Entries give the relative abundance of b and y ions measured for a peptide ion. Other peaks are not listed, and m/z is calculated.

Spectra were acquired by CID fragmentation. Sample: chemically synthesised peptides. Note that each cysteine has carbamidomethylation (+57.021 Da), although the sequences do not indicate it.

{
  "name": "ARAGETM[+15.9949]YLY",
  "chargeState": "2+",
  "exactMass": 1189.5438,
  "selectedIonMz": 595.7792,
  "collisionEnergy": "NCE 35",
  "productMz": [505.24, 1009.48, 448.70, 896.39, 733.33, 182.08, 295.17, 485.25, 458.23, 963.41, 706.31, 228.15, 560.26, 605.26, 367.17, 356.20, 299.18, 243.13, 892.38, 835.35],
  "I": [100.00, 26.10, 17.63, 17.09, 7.42, 5.87, 5.37, 3.28, 3.15, 2.08, 1.59, 1.53, 0.99, 0.95, 0.66, 0.55, 0.46, 0.17, 0.17, 0.13],
  "ion": ["b9(2+)", "b9", "b8(2+)", "b8", "b7", "y1", "y2", "b5", "y3", "y8", "y5", "b2", "y9(2+)", "y4", "b7(2+)", "b4", "b3", "b5(2+)", "y7", "y6"]
}

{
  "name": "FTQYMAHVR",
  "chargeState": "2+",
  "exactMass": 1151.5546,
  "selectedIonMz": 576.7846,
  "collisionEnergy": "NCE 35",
  "productMz": [776.39, 482.28, 613.32, 503.25, 904.45, 411.25, 452.73, 540.25, 274.19, 377.18, 978.45, 879.38, 249.12, 671.29, 742.32, 1005.49, 175.12, 489.73, 388.70, 307.17, 440.19],
  "I": [100.00, 62.21, 61.96, 55.76, 47.97, 38.09, 33.98, 21.77, 16.26, 15.39, 15.27, 13.68, 9.81, 9.11, 8.51, 7.97, 6.04, 3.59, 2.39, 1.27, 1.09],
  "ion": ["y6", "y4", "y5", "y8(2+)", "y7", "y3", "y7(2+)", "b4", "y2", "b3", "b8", "b7", "b2", "b5", "b6", "y8", "y1", "b8(2+)", "y6(2+)", "y5(2+)", "b7(2+)"]
}

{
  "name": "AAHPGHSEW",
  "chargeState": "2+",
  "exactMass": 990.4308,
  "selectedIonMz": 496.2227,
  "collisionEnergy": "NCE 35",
  "productMz": [425.19, 712.30, 394.18, 280.14, 787.35, 205.10, 571.27, 658.31, 421.17, 460.70, 849.36, 329.66, 189.10, 615.25, 334.14, 286.14, 356.66, 558.23, 434.21, 377.19, 308.13, 143.08, 279.62, 920.40],
  "I": [100.00, 97.02, 57.08, 52.25, 49.98, 24.38, 21.84, 11.13, 6.88, 5.01, 4.90, 4.61, 3.73, 3.29, 2.50, 1.98, 1.96, 1.94, 1.73, 0.74, 0.61, 0.46, 0.16, 0.13],
  "ion": ["y7(2+)", "y6", "b8(2+)", "b3", "b8", "y1", "b6", "b7", "y3", "y8(2+)", "y7", "b7(2+)", "b4(2+)", "y5", "y2", "b6(2+)", "y6(2+)", "y4", "b5", "b4", "y5(2+)", "b2", "y4(2+)", "y8"]
}

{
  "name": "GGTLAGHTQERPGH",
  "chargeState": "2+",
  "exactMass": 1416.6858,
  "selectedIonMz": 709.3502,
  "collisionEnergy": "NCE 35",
  "productMz": [824.40, 1018.48, 1108.55, 466.25, 594.30, 961.46, 1089.52, 952.45, 595.29, 545.26, 631.82, 723.35, 509.74, 695.35, 310.15, 601.80, 652.33, 481.23, 823.41, 554.78, 329.18, 1262.62, 400.22, 476.73, 412.70, 457.24, 1202.60, 216.10, 213.10, 297.65],
  "I": [100.00, 84.33, 54.20, 43.75, 41.65, 41.60, 41.24, 38.01, 35.82, 33.91, 33.28, 32.76, 28.96, 25.71, 24.27, 22.95, 22.79, 17.07, 16.17, 15.38, 9.17, 9.08, 4.83, 4.78, 4.72, 2.23, 1.22, 1.04, 0.95, 0.27],
  "ion": ["y7", "y9", "b11", "y4", "b7", "y8", "y10", "b10", "y5", "y10(2+)", "b13(2+)", "y6", "y9(2+)", "b8", "y3", "y11(2+)", "y12(2+)", "y8(2+)", "b9", "b11(2+)", "b4", "b13", "b5", "b10(2+)", "y7(2+)", "b6", "y11", "b3", "y2", "b7(2+)"]
}

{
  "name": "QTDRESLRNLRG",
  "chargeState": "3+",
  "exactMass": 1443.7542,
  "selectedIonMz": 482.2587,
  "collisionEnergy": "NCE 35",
  "productMz": [408.25, 472.77, 459.27, 550.78, 550.82, 630.28, 345.14, 345.22, 658.86, 364.73, 685.37, 308.19, 607.32, 615.37, 493.75, 608.33, 501.24, 359.16, 173.12, 717.32, 230.11, 230.14, 232.14, 415.70, 830.40, 815.48, 251.12, 728.45, 1100.54, 1100.63, 944.53, 315.65],
  "I": [100.00, 79.04, 32.16, 30.97, 30.97, 30.03, 12.64, 12.64, 11.50, 11.15, 7.34, 4.38, 4.38, 4.15, 4.07, 3.87, 3.82, 3.77, 2.97, 2.27, 2.11, 2.11, 1.97, 1.53, 1.03, 0.79, 0.74, 0.71, 0.27, 0.27, 0.24, 0.19],
  "ion": ["y7(2+)", "y8(2+)", "y4", "b9(2+)", "y9(2+)", "b5", "b3", "y3", "y11(2+)", "y6(2+)", "b11(2+)", "y5(2+)", "b10(2+)", "y5", "b8(2+)", "y10(2+)", "b4", "b6(2+)", "y3(2+)", "b6", "b2", "y4(2+)", "y2", "b7(2+)", "b7", "y7", "b4(2+)", "y6", "b9", "y9", "y8", "b5(2+)"]
}

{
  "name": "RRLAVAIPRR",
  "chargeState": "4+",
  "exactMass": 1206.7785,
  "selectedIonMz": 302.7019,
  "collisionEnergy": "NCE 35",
  "productMz": [334.22, 345.23, 351.23, 175.12, 390.76, 391.75, 356.23, 428.27, 448.30, 214.64, 157.11, 306.70, 271.18, 249.17, 331.22, 143.43, 199.47, 213.65, 237.83, 313.21, 293.20, 497.33, 541.36, 261.50, 596.40, 166.11, 166.45, 223.15, 667.44, 526.35, 612.39, 298.70, 780.52, 111.08, 105.07, 782.50, 711.46],
  "I": [100.00, 68.70, 66.70, 45.63, 32.84, 32.42, 27.73, 18.65, 16.47, 16.28, 15.45, 8.92, 7.45, 4.38, 3.71, 2.54, 2.37, 2.18, 2.08, 1.46, 1.37, 1.35, 0.62, 0.55, 0.35, 0.35, 0.35, 0.31, 0.30, 0.25, 0.15, 0.15, 0.09, 0.04, 0.03, 0.03, 0.02],
  "ion": ["b6(2+)", "b9(3+)", "y9(3+)", "y1", "b7(2+)", "y7(2+)", "y6(2+)", "y3", "y8(2+)", "y3(2+)", "b2(2+)", "y5(2+)", "y4(2+)", "b4(2+)", "y2", "y3(3+)", "b5(3+)", "b3(2+)", "y6(3+)", "b2", "b8(3+)", "b4", "y4", "y7(3+)", "b5", "y2(2+)", "b4(3+)", "b6(3+)", "b6", "y9(2+)", "y5", "b5(2+)", "b7", "y2(3+)", "b2(3+)", "y7", "y6"]
}

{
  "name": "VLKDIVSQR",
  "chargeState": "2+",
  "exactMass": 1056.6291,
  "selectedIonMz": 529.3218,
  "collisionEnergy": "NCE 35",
  "productMz": [423.25, 717.39, 479.79, 489.28, 845.48, 602.36, 390.21, 456.28, 569.37, 668.43, 213.16, 175.12, 303.18, 341.25, 883.52, 755.47, 285.19, 442.27, 359.20, 958.57, 245.14, 334.72],
  "I": [100.00, 62.89, 29.03, 26.05, 24.90, 23.72, 18.19, 16.53, 11.29, 8.85, 4.89, 4.45, 2.55, 2.53, 2.16, 1.12, 0.68, 0.50, 0.47, 0.44, 0.23, 0.04],
  "ion": ["y7(2+)", "y6", "y8(2+)", "y4", "y7", "y5", "y3", "b4", "b5", "b6", "b2", "y1", "y2", "b3", "b8", "b7", "b5(2+)", "b8(2+)", "y6(2+)", "y8", "y4(2+)", "b6(2+)"]
}

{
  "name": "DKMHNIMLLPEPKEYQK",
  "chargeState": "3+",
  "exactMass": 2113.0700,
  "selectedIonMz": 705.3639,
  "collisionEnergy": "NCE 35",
  "productMz": [935.98, 984.49, 1018.52, 792.43, 870.40, 870.46, 509.76, 688.37, 983.48, 548.79, 661.83, 1096.56, 492.24, 801.93, 739.36, 838.93, 774.41, 597.31, 920.46, 921.47, 244.13, 566.31, 567.28, 695.37, 396.72, 744.91, 512.23, 370.18, 375.17, 438.23, 1244.69, 1131.60, 275.17, 461.24, 348.19, 710.36, 284.14, 1322.66, 1193.62, 1375.73, 1488.81, 1602.86, 1547.81],
  "I": [100.00, 84.37, 83.54, 72.88, 68.98, 68.98, 62.88, 62.88, 57.46, 42.57, 38.63, 38.37, 33.72, 31.91, 30.76, 24.10, 23.96, 22.20, 21.02, 20.62, 19.78, 18.68, 17.75, 17.36, 15.44, 13.50, 11.20, 10.04, 8.01, 5.96, 5.95, 5.35, 5.06, 4.99, 4.07, 3.76, 2.74, 1.92, 1.66, 1.46, 0.39, 0.36, 0.28],
  "ion": ["y15(2+)", "b16(2+)", "y8", "y6", "b7", "y14(2+)", "y8(2+)", "y11(2+)", "b8", "b9(2+)", "b11(2+)", "b9", "b8(2+)", "y13(2+)", "b6", "b14(2+)", "b13(2+)", "b10(2+)", "b15(2+)", "y7", "b2", "y9(2+)", "y4", "y5", "y6(2+)", "y12(2+)", "b4", "b6(2+)", "b3", "y3", "y10", "y9", "y2", "y7(2+)", "y5(2+)", "b12(2+)", "y4(2+)", "b11", "b10", "y11", "y12", "y13", "b13"]
}

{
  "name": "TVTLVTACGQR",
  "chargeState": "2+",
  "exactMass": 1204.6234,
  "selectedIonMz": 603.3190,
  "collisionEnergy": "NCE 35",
  "productMz": [692.31, 520.23, 503.26, 791.38, 591.27, 360.20, 514.32, 1005.51, 846.44, 686.41, 415.26, 904.47, 201.12, 1031.52, 302.17, 303.18, 615.37, 903.46, 296.14, 396.20, 175.12],
  "I": [100.00, 51.22, 49.41, 47.44, 40.48, 37.18, 35.47, 33.76, 31.71, 15.84, 14.72, 13.32, 10.41, 7.88, 7.01, 5.50, 5.31, 3.78, 3.24, 2.72, 2.34],
  "ion": ["y6", "y4", "y9(2+)", "y7", "y5", "y3", "b5", "y9", "b8", "b7", "b4", "y8", "b2", "b10", "b3", "y2", "b6", "b9", "y5(2+)", "y7(2+)", "y1"]
}

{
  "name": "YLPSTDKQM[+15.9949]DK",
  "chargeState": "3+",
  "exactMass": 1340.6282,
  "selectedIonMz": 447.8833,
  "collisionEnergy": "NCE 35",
  "productMz": [533.25, 277.15, 333.17, 589.79, 562.29, 598.27, 390.68, 147.11, 537.23, 374.21, 540.76, 461.24, 409.18, 269.12, 665.33, 262.14, 805.41, 677.31, 933.47, 881.40, 205.09, 1080.50],
  "I": [100.00, 17.91, 3.14, 2.49, 1.57, 1.57, 0.74, 0.57, 0.54, 0.53, 0.50, 0.43, 0.42, 0.39, 0.31, 0.18, 0.17, 0.09, 0.04, 0.03, 0.03, 0.03],
  "ion": ["y9(2+)", "b2", "y5(2+)", "y10(2+)", "b5", "b10(2+)", "y6(2+)", "y1", "y4", "b3", "b9(2+)", "b4", "y3", "y4(2+)", "y5", "y2", "b7", "b6", "b8", "y7", "y3(2+)", "b9"]
}

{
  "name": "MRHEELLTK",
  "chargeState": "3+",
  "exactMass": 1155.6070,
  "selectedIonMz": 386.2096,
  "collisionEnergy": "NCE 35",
  "productMz": [398.69, 455.23, 425.21, 474.33, 361.24, 277.63, 248.16, 505.76, 513.29, 603.37, 796.38, 683.29, 213.11, 147.11, 288.15, 435.24, 732.41, 554.25, 366.71, 909.46, 181.13, 124.58, 302.19, 869.47, 144.58],
  "I": [100.00, 79.95, 54.58, 46.20, 42.10, 41.23, 39.32, 35.10, 29.83, 25.49, 23.44, 23.06, 22.68, 22.10, 16.76, 12.75, 12.05, 9.99, 7.36, 6.29, 3.12, 0.25, 0.15, 0.14, 0.14],
  "ion": ["b6(2+)", "b7(2+)", "b3", "y4", "y3", "b4(2+)", "y2", "b8(2+)", "y8(2+)", "y5", "b6", "b5", "b3(2+)", "y1", "b2", "y7(2+)", "y6", "b4", "y6(2+)", "b7", "y3(2+)", "y2(2+)", "y5(2+)", "y7", "b2(2+)"]
}